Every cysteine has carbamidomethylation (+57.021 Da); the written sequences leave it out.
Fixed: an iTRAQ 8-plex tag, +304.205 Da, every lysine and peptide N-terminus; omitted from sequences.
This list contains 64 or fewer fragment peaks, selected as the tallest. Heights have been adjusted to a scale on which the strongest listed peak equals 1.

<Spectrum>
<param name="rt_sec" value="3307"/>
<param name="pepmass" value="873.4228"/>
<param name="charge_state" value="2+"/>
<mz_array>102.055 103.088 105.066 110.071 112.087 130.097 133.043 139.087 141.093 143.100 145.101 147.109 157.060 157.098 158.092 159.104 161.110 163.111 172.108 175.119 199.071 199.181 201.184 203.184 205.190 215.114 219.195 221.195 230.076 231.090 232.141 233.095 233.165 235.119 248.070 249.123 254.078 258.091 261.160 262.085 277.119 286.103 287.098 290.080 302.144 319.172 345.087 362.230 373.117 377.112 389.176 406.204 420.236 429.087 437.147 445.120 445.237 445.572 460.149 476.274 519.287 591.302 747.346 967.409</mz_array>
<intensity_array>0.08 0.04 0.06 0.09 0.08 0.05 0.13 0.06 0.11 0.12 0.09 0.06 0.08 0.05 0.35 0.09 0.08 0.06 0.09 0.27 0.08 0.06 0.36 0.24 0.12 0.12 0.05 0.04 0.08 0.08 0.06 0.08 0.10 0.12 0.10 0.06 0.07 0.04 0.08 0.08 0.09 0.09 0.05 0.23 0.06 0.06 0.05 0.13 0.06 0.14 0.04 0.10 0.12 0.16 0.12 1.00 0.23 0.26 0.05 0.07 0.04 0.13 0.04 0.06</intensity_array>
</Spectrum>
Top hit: GNDSCEFLLSSGR
Certainty: 99%
PTMs: only the fixed ones; Chemical formula: C65[13C]7H116N21[15N]O26S; Precursor error: -2.7 ppm; Matched intensity: 28%; Bond coverage: 9 of 12; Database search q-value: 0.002; Order not shown by the fragments: S4-E6, F7-L8
What each peak is: 158.092 -> y1-NH3, 175.119 -> y1, 377.112 -> internal-SCE, 133.043 -> immonium C(cam), 591.302 -> b3, 362.230 -> b1, 215.114 -> y2-NH3, 437.147 -> internal-CEF, 406.204 -> y4, 102.055 -> immonium E, 112.087 -> immonium R-NH3, 476.274 -> b2, 319.172 -> y3, 967.409 -> b6, 302.144 -> y3-NH3, 232.141 -> y2, 519.287 -> y5, 389.176 -> y4-NH3

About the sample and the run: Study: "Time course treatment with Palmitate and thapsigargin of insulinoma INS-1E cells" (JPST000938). Origin (species): Rattus rattus. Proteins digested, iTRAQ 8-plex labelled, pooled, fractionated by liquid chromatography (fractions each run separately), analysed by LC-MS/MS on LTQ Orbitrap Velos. Conditions of this sample: material: INS-1E insulinoma cells; strain: INS-1E. Digest: trypsin. The instrument in this experiment was LTQ Orbitrap Velos; ions were fragmented by HCD.